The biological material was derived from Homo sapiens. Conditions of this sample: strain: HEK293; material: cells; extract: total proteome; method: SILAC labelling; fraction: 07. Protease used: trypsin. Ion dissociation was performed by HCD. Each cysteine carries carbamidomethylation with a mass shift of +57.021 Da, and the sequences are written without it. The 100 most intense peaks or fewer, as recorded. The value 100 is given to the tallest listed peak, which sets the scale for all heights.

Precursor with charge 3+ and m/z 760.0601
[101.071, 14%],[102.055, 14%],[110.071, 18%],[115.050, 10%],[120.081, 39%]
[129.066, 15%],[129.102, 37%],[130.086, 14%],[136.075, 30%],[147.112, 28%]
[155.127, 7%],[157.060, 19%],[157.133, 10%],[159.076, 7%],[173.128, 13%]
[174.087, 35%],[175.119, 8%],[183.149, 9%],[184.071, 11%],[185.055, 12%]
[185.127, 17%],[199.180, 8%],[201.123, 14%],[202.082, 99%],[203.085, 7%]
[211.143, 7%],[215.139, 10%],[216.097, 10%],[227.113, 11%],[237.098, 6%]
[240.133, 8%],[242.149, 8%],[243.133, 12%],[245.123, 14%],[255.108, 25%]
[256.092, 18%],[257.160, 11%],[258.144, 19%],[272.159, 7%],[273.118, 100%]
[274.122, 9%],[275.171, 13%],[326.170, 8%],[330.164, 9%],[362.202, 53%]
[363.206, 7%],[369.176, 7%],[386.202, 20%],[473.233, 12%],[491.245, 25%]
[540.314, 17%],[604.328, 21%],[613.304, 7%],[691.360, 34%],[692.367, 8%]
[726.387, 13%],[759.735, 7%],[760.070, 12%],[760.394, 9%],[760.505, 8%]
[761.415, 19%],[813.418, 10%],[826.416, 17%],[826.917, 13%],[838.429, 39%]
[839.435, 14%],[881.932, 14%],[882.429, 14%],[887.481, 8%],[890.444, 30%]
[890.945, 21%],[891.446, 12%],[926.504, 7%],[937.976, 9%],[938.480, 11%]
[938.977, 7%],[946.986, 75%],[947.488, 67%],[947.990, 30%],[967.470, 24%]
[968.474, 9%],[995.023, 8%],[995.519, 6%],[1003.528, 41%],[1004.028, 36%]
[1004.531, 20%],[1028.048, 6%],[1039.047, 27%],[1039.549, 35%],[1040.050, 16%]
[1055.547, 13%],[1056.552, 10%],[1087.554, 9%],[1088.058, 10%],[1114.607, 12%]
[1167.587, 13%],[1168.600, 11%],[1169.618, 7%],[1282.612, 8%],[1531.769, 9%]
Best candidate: NSAILQNRVDSLEFSLESQK, probability 0.99
Modified residues: none
Calculated mass: 2277.1601 Da
Precursor error: -0.7 ppm
Protein: Centromere protein F (CENPF, P49454)
Location: 824-843
Species: Homo sapiens
Neutral mass: 2277.158 Da
Interpreted peaks: 101.071 (imm(Q)), 102.055 (imm(E)), 120.081 (imm(F)), 129.102 (y1-H2O), 130.086 (y1-NH3), 147.112 (y1), 157.133 (internal AI-CO), 159.076 (internal SA), 173.128 (internal SL-CO), 174.087 (a2), 184.071 (b2-H2O), 185.055 (b2-NH3), 185.127 (internal AI), 201.123 (internal SL), 202.082 (b2), 203.085 (b2 iso1), 215.139 (internal LE-CO), 216.097 (internal SQ), 242.149 (internal LQ), 243.133 (internal LE), 245.123 (a3), 255.108 (b3-H2O), 256.092 (b3-NH3), 257.160 (y2-H2O), 258.144 (y2-NH3), 272.159 (internal SAI), 273.118 (b3), 274.122 (b3 iso1), 275.171 (y2), 330.164 (internal SLE), 362.202 (y3), 363.206 (y3 iso1), 369.176 (b4-NH3), 386.202 (b4), 473.233 (y4-H2O), 491.245 (y4), 604.328 (y5), 691.360 (y6), 692.367 (y6 iso1), 826.416 (y14 2+), 826.917 (y14 2+ iso1), 838.429 (y7), 839.435 (y7 iso1), 881.932 (y15-NH3 2+), 882.429 (y15-NH3 2+ iso1), 890.444 (y15 2+), 890.945 (y15 2+ iso1), 891.446 (y15 2+ iso2), 937.976 (y16-H2O 2+), 938.480 (y16-NH3 2+), 938.977 (y16-NH3 2+ iso1), 946.986 (y16 2+), 947.488 (y16 2+ iso1), 947.990 (y16 2+ iso2), 967.470 (y8), 968.474 (y8 iso1), 995.023 (y17-NH3 2+), 995.519 (y17-NH3 2+ iso1), 1003.528 (y17 2+), 1004.028 (y17 2+ iso1), 1004.531 (y17 2+ iso2), 1039.047 (y18 2+), 1039.549 (y18 2+ iso1), 1040.050 (y18 2+ iso2), 1167.587 (y10), 1168.600 (y10 iso1), 1282.612 (y11)